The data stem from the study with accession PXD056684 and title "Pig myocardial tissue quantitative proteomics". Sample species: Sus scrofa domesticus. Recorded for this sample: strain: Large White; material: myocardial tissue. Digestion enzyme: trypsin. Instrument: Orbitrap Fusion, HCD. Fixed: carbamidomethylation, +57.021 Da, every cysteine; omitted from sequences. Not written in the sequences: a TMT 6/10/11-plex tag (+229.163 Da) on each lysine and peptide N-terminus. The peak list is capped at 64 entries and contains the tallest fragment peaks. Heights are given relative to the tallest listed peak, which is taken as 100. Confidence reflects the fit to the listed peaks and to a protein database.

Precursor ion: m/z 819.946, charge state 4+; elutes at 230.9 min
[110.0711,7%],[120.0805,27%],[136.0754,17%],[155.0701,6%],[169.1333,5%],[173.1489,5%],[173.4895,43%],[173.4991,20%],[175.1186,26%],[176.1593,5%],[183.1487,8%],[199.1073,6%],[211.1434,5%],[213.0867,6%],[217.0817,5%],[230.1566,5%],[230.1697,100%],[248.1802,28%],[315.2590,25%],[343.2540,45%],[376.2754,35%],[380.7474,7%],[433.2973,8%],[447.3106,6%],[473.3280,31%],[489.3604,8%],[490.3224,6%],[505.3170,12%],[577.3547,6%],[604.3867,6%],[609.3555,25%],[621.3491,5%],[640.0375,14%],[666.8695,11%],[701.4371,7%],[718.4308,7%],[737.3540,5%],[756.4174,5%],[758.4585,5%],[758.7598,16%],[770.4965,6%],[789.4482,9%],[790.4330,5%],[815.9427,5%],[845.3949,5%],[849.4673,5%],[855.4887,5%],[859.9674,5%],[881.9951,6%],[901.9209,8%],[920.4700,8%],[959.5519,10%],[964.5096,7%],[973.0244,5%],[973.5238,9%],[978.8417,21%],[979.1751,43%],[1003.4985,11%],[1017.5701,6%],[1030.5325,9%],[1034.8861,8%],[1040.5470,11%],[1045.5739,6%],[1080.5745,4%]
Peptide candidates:
1. LPTMSEDLQDKIDDLSQEIKDR - 90%
Molecular formula: C132[13C]12H241N32[15N]3O48S; Theoretical neutral mass: 3275.7528 Da; Neutral mass: 3275.755 Da; Residues the ladder does not order: P2-D7, L8-D10, K11-D13, L15-E18, I19-D21
Fragment ions: 175.12 -> y1; 380.75 -> y4^2; 609.36 -> y8^2; 666.87 -> y9^2; 959.55 -> y12^2; 640.04 -> y12^3; 758.76 -> y15^3; 978.84 -> y21^3; 343.25 -> b1; 1003.50 -> b7; 973.02 -> b13^2; 1030.53 -> b14^2; 1034.89 -> b21^3; 964.51 -> b13-NH3^2; 315.26 -> a1; 230.17 -> tag ion; 973.52 -> b13^2 iso1; 979.18 -> y21^3 iso1